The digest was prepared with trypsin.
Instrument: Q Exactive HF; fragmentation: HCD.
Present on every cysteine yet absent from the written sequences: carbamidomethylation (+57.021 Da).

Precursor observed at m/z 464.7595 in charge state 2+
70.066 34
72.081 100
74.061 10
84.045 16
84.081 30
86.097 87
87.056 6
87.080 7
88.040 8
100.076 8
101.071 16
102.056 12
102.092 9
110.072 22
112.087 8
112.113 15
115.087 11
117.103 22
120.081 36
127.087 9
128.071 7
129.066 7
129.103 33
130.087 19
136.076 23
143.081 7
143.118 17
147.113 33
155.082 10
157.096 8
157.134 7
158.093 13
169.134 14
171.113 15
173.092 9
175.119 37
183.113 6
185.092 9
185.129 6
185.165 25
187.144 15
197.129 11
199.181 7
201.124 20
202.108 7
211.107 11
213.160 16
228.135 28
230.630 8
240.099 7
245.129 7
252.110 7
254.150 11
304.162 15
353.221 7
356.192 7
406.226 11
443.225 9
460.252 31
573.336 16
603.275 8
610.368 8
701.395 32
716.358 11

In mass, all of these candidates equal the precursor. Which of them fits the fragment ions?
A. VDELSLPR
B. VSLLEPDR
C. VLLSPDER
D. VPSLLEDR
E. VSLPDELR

C fits best.

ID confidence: good, 90%
Matched peaks:
72.08	V immonium
86.10	L/I immonium
175.12	y1
70.07	P immonium
185.17	a2
84.05	E-H2O immonium
213.16	b2
304.16	y2
158.09	y1-NH3
102.06	E immonium
716.36	y6
112.09	R-NH3 immonium
88.04	D immonium
603.28	y5